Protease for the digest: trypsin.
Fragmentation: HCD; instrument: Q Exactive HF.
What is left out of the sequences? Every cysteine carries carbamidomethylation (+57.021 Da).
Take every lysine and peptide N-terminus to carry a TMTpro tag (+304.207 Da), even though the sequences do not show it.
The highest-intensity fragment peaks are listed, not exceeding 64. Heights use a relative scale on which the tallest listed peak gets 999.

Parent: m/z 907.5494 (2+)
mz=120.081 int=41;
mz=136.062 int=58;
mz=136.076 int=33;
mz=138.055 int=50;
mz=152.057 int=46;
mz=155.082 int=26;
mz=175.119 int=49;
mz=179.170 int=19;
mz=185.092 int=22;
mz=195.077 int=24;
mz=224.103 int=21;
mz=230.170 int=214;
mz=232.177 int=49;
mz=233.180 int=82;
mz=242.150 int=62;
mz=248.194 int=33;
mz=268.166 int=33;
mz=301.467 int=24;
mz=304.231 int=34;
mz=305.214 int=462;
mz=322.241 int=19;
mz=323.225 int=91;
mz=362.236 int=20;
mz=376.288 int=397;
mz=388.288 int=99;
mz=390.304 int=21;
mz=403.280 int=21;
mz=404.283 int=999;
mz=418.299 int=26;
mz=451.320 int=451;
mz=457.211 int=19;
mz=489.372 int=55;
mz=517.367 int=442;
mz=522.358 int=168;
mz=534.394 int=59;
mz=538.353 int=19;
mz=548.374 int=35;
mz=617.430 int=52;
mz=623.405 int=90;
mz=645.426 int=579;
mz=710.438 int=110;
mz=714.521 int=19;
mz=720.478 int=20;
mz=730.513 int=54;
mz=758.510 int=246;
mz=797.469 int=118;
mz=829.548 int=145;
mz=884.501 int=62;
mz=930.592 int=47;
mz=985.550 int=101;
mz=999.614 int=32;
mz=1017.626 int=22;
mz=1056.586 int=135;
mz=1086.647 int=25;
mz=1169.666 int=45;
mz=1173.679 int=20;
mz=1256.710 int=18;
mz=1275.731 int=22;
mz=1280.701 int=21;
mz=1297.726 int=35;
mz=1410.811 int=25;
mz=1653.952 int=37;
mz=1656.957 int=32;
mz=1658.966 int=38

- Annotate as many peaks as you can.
  451.320 y1 +K; 522.358 y2 +A; 623.405 y3 +T; 710.438 y4 +S; 797.469 y5 +S; 884.501 y6 +S; 985.550 y7 +T; 1056.586 y8 +A; 1169.666 y9 +I; 1297.726 y10 +Q; 1410.811 y11 +I; 404.283 b1 +V; 517.367 b2 +I; 645.426 b3 +Q; 758.510 b4 +I; 829.548 b5 +A; 930.592 b6 +T; 1017.626 b7 +S; 1280.701 y10-NH3; 999.614 b7-H2O; 1086.647 b8-H2O; 1173.679 b9-H2O; 376.288 a1; 489.372 a2; 617.430 a3; 730.513 a4; 242.150 int IQ; 305.214 intact tag

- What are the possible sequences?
  VIQIATSSSTAK, 0.99